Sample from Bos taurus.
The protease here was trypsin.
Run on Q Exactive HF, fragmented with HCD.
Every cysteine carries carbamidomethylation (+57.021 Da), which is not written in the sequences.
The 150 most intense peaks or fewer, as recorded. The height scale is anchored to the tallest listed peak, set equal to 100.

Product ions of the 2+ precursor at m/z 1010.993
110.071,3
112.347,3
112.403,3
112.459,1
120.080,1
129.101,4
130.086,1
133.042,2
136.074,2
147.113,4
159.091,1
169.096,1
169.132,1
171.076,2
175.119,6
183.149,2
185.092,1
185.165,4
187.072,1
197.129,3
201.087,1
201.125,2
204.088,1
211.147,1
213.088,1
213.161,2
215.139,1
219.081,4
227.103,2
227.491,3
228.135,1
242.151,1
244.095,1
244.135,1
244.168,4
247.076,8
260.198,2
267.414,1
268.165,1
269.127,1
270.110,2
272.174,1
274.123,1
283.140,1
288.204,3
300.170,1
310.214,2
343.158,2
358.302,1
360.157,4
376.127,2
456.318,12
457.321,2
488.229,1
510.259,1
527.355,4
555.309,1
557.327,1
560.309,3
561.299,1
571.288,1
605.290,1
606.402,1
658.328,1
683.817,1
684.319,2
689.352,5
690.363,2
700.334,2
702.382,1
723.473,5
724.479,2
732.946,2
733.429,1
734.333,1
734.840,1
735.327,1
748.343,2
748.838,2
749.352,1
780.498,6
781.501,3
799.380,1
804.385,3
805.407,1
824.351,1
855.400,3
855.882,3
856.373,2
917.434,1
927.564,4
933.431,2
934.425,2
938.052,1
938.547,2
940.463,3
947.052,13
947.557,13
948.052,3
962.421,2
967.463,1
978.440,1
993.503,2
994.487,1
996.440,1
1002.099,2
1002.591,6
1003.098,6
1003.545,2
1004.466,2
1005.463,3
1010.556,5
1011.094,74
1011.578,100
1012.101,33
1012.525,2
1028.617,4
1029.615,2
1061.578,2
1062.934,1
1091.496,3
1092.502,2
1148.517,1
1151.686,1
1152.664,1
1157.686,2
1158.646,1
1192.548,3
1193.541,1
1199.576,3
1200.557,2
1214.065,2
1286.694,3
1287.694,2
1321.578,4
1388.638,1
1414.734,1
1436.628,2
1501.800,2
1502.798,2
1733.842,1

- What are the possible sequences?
  - DMLCSQEETFGPVAPVIK 99%

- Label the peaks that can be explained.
  147.113 (y1+), 260.198 (y2+), 456.318 (y4+), 527.355 (y5+), 723.473 (y7+), 780.498 (y8+), 927.564 (y9+), 1028.617 (y10+), 1286.694 (y12+), 1414.734 (y13+), 1501.800 (y14+), 247.076 (b2+), 360.157 (b3+), 129.101 (y1-H2O+), 130.086 (y1-NH3+), 219.081 (a2+), 268.165 (int(PVA)), 310.214 (int(PVI)), 376.127 (int(CSQ)), 120.080 (imm F), 133.042 (imm C(cam)), 457.321 (y4+ M+1), 724.479 (y7+ M+1), 781.501 (y8+ M+1), 1029.615 (y10+ M+1), 1287.694 (y12+ M+1), 1502.798 (y14+ M+1)

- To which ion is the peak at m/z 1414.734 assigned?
  m/z 1414.734 represents y13+, namely the last 13 residues (QEETFGPVAPVIK), charge 1+.

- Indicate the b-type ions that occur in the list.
  b2 and b3.

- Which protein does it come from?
  Succinate-semialdehyde dehydrogenase (ALDH5A1, A0AAA9TXM1), residues 422 to 439.

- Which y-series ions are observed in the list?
  y1, y2, y4, y5, y7, y8, y9, y10, y12, y13 and y14.